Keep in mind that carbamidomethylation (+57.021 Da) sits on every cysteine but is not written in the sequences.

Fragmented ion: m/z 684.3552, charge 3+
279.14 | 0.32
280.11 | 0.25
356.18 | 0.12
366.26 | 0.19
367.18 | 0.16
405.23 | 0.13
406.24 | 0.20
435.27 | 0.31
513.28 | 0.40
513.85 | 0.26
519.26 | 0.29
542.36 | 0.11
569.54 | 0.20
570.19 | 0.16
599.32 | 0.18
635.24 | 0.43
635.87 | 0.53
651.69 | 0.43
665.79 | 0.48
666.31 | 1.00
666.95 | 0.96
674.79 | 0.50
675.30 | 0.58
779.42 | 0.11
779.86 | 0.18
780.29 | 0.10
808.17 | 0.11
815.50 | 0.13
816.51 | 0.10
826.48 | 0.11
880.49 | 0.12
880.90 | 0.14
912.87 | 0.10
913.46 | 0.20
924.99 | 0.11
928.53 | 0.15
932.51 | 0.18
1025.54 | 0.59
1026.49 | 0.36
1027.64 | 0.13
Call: ITGKIVSVNNYEREGTDR
Chance of being right: 90%
Formula: C86H143N27O31
Error: -0.3 ppm
Share of listed intensity explained: 14%
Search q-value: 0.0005
Source protein: Ribonuclease H2 subunit C (RNH203, Q12338)
Protein positions: 75-92
Taxon: Saccharomyces cerevisiae
Residues the ladder does not order: I1-K4, V6-N9, Y11-R18
Fragment matches: b5 (513.28), b10(2+) or y13(3+) (513.85), y9(2+) (570.19), y14(2+) (826.48), y8 (1025.54)

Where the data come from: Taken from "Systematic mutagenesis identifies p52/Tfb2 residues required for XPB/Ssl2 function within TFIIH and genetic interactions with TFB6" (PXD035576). The sample derives from Saccharomyces cerevisiae. The sample: material: Rad3-protein A immunoprecipitate (TFIIH) from whole-cell extract; medium: CSM minus leucine; extract: IgG pull-down, TEV elution, trypsin digest. enzyme=trypsin. The instrument in this experiment was Orbitrap Eclipse. MS2 resolution: low (0.5 m/z tolerance).